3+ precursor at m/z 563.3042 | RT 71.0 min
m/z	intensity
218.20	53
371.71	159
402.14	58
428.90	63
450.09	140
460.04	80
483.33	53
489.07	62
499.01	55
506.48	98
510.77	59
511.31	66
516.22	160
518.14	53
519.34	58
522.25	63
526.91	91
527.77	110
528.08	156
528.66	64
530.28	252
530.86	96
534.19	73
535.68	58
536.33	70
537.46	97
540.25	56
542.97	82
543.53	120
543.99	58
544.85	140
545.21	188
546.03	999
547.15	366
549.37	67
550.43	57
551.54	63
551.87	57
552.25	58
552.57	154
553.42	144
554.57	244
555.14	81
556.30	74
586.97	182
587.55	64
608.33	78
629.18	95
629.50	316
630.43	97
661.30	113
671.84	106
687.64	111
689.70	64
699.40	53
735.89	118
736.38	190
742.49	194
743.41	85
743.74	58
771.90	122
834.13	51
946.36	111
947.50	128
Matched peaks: [(218.20, "y2+ +AK"), (402.14, "y4+ +LA"), (516.22, "y5+ +N"), (629.50, "y6+ +L"), (742.49, "y7+ +L"), (371.71, "y7++"), (946.36, "b8+"), (530.28, "b9++ +L"), (586.97, "b10++ +L"), (735.89, "b13++ +NLA"), (630.43, "y6+ 13C"), (743.41, "y7+ 13C")]
Top candidate: LLDC(+57.02)SEDILLNLAAK, 90%
PTMs: carbamidomethylation on C4
Elemental formula: C73H126N18O25S
Matched intensity: 23%
Measured neutral mass: 1686.891 Da

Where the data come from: The sample originates from Arabidopsis thaliana. The proteins had been digested by trypsin. Mass spectrometer: Orbitrap Fusion. Fragmentation method: CID. Expect fragment mass errors of up to 0.5 m/z.